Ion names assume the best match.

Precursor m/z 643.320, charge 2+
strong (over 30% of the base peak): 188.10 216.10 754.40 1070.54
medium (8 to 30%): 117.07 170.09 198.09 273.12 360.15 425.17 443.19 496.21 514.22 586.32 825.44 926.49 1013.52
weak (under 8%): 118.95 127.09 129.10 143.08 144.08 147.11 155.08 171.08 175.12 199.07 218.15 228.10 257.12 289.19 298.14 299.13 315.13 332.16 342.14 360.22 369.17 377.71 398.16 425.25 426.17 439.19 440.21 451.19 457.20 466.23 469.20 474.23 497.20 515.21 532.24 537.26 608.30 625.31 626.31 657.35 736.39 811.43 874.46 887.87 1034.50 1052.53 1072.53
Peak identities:
m/z 147.11: y1
m/z 218.15: y2
m/z 289.19: y3
m/z 360.22: y4
m/z 586.32: y6
m/z 657.35: y7
m/z 754.40: y8
m/z 377.71: y8(2+)
m/z 825.44: y9
m/z 926.49: y10
m/z 1013.52: y11
m/z 1070.54: y12
m/z 216.10: b2
m/z 273.12: b3
m/z 360.15: b4
m/z 532.24: b6
m/z 129.10: y1-H2O
m/z 1052.53: y12-H2O
m/z 198.09: b2-H2O
m/z 342.14: b4-H2O
m/z 443.19: b5-H2O
m/z 514.22: b6-H2O
m/z 117.07: a1
m/z 188.10: a2
m/z 332.16: a4
m/z 143.08: int(AA)
m/z 298.14: int(APE)
m/z 369.17: int(APEA)
m/z 440.21: int(PEAAA)
m/z 466.23: int(PAPEA)
m/z 537.26: int(PAPEAA)
Candidate peptides:
1) [+57.0215]-SAGSTAPAPEAAAK (0.50)
Precursor neutral mass: 1284.625 Da

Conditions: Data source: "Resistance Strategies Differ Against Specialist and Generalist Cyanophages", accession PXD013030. Sample conditions: organism: Synechococcus; treatment: cyanophage infection. Digest: trypsin. Peptides were fragmented with HCD and the spectra were recorded on Q Exactive.